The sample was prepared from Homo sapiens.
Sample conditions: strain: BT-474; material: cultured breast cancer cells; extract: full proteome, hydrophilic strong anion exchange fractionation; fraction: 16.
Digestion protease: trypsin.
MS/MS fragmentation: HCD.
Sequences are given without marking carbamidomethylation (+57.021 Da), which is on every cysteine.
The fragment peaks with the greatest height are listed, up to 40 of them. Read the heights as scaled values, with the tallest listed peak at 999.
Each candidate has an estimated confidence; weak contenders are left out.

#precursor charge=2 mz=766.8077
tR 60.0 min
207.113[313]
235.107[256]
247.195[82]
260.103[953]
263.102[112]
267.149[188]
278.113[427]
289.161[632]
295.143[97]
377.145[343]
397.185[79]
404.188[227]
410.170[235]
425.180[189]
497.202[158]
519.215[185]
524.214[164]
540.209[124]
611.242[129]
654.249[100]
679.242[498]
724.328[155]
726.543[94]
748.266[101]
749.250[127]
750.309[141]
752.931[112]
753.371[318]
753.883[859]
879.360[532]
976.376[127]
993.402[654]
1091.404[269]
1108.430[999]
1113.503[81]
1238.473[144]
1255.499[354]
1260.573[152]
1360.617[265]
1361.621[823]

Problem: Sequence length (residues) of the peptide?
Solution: 12 amino acid residues.

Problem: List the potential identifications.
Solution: {"(carb)-SFFDNISCDDNR": "99%"}

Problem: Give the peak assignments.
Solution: 235.11 -> int. FD-CO, 260.10 -> b2-H2O, 263.10 -> int. FD, 267.15 -> int. FF-CO, 278.11 -> b2, 289.16 -> y2, 295.14 -> int. FF, 377.15 -> int. FDN, 397.19 -> a3, 404.19 -> y3, 410.17 -> int. FFD, 425.18 -> b3, 497.20 -> y8(2+), 519.22 -> y4, 524.21 -> int. FFDN, 540.21 -> b4, 654.25 -> b5, 679.24 -> y5, 748.27 -> y6-H2O, 749.25 -> y6-NH3, 750.31 -> b6-NH3, 879.36 -> y7, 976.38 -> y8-NH3, 993.40 -> y8, 1091.40 -> y9-NH3, 1108.43 -> y9, 1238.47 -> y10-NH3, 1255.50 -> y10

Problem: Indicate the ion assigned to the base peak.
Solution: For m/z 1108.430, the assignment is y9: the last 9 residues (DNISCDDNR), charge 1+.

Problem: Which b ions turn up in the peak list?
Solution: b2, b3, b4 and b5.

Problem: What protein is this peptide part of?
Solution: Protein LSM14 homolog A (LSM14A, Q8ND56), residues 368 to 379.

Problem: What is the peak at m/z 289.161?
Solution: The peak at m/z 289.161 belongs to y2, i.e. the last 2 residues (NR), charge 1+.